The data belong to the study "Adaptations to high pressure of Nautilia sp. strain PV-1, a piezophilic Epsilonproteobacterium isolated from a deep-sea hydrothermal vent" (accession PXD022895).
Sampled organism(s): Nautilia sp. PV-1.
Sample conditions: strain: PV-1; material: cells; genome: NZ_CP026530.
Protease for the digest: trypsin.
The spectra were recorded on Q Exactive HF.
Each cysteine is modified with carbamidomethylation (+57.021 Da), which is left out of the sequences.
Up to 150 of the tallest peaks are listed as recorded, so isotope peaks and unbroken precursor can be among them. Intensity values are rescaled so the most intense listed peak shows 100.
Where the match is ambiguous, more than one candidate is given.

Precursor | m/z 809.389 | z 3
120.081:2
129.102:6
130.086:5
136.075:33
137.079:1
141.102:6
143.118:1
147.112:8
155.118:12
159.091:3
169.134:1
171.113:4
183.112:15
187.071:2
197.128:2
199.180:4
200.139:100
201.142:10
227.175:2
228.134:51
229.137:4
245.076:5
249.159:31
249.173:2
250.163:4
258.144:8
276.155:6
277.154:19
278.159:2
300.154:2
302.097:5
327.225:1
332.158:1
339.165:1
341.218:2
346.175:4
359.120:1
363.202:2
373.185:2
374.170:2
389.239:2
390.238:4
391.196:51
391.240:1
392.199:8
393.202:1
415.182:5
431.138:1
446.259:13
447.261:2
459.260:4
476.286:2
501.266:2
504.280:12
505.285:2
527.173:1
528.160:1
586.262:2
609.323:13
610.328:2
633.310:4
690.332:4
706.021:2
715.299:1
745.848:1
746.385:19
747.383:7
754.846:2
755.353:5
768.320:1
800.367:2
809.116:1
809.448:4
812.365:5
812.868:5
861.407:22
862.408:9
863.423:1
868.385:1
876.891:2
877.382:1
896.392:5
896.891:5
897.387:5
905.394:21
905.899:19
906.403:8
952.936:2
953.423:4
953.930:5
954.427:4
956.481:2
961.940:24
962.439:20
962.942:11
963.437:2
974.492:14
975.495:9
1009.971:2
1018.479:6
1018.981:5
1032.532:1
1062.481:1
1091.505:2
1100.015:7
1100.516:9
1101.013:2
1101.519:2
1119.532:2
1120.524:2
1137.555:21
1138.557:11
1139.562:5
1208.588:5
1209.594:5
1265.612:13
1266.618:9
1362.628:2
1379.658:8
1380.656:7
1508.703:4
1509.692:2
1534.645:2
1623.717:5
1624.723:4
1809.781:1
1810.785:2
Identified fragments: 147.112 y1, 276.155 y2, 389.239 y3, 446.259 y4, 609.323 y5, 746.385 y6, 861.407 y7, 974.492 y8, 1137.555 y9, 1208.588 y10, 1265.612 y11, 633.310 y11(2+), 1379.658 y12, 690.332 y12(2+), 1508.703 y13, 754.846 y13(2+), 1623.717 y14, 812.365 y14(2+), 876.891 y15(2+), 1809.781 y16, 905.394 y16(2+), 961.940 y17(2+), 1018.479 y18(2+), 1100.015 y19(2+), 228.134 b2, 391.196 b3, 504.280 b4, 129.102 y1-H2O, 130.086 y1-NH3, 258.144 y2-H2O, 956.481 y8-H2O, 1120.524 y9-NH3, 1362.628 y12-NH3, 745.848 y13-H2O(2+), 896.392 y16-H2O(2+), 952.936 y17-H2O(2+), 953.423 y17-NH3(2+), 1009.971 y18-NH3(2+), 1091.505 y19-NH3(2+), 373.185 b3-H2O, 374.170 b3-NH3, 200.139 a2, 363.202 a3, 476.286 a4, 143.118 int. LG-CO, 171.113 int. LG, 187.071 int. GE, 199.180 int. IL-CO, 227.175 int. IL, 245.076 int. ED, 249.159 int. IY-CO, 277.154 int. IY, 300.154 int. LGE, 302.097 int. GED, 359.120 int. DEN, 390.238 int. IYI, 415.182 int. LGED, 431.138 int. GEDE, 447.261 int. YILG, 136.075 Y immonium, 137.079 Y immonium M+1, 201.142 a2 M+1, 229.137 b2 M+1, 250.163 int. IY-CO M+1, 278.159 int. IY M+1, 391.240 int. IYI M+1, 392.199 b3 M+1, 393.202 b3 M+2, 505.285 b4 M+1, 610.328 y5 M+1, 747.383 y6 M+1, 812.868 y14(2+) M+1, 862.408 y7 M+1, 896.891 y16-H2O(2+) M+1, 897.387 y16-H2O(2+) M+2, 905.899 y16(2+) M+1, 906.403 y16(2+) M+2, 953.930 y17-NH3(2+) M+1, 954.427 y17-NH3(2+) M+2, 962.439 y17(2+) M+1, 962.942 y17(2+) M+2, 963.437 y17(2+) M+3, 975.495 y8 M+1, 1018.981 y18(2+) M+1, 1100.516 y19(2+) M+1, 1101.013 y19(2+) M+2, 1101.519 y19(2+) M+3, 1138.557 y9 M+1, 1139.562 y9 M+2, 1209.594 y10 M+1, 1266.618 y11 M+1, 1380.656 y12 M+1, 1624.723 y14 M+1, 1810.785 y16 M+1
Potential peptides:
1. NIYILGEDENGAYIDHYGLEK: 99%
Mods: none | Chemical formula: C109H160N26O37 | Calculated mass: 2425.1438 Da | Bonds covered: 19 of 20 | Protein: DNA-directed RNA polymerase subunit beta (rpoB, B9L7J6)